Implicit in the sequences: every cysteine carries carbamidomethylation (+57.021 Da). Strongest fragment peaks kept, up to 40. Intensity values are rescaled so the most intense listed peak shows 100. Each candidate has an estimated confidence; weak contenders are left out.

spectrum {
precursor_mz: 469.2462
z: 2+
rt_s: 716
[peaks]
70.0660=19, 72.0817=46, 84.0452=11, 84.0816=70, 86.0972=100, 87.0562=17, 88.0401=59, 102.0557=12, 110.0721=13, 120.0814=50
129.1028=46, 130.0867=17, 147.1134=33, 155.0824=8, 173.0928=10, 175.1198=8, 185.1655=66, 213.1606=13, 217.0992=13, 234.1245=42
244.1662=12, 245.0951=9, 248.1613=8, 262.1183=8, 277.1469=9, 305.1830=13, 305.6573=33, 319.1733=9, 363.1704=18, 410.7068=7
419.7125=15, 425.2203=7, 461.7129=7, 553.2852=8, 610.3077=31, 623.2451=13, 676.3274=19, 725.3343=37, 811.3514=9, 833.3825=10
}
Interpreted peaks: 175.1198 = y1 +R; 319.1733 = y3 +SG; 553.2852 = y5 +PH; 277.1469 = y5^2; 610.3077 = y6 +G; 305.6573 = y6^2; 725.3343 = y7 +D; 363.1704 = y7^2; 419.7125 = y8^2 +I; 213.1606 = b2 +VI; 410.7068 = y8-H2O^2; 185.1655 = a2; 155.0824 = internal GP; 70.0660 = immonium P; 72.0817 = immonium V; 86.0972 = immonium L/I; 88.0401 = immonium D; 110.0721 = immonium H
Candidate peptides:
#1 VIDGPHSGR (confidence 0.99)
Modified residues: none
Calculated mass: 936.4777 Da
Precursor mass error: +0.1 ppm
Matched intensity: 53%
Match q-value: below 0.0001
Taxon: Homo sapiens
Neutral mass: 936.478 Da

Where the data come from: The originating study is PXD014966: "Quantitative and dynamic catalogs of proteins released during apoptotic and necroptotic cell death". The sample originates from Homo sapiens. Sample details: time: 7 h; method: label-free. The protease used was trypsin. For these spectra the fragmentation method was HCD.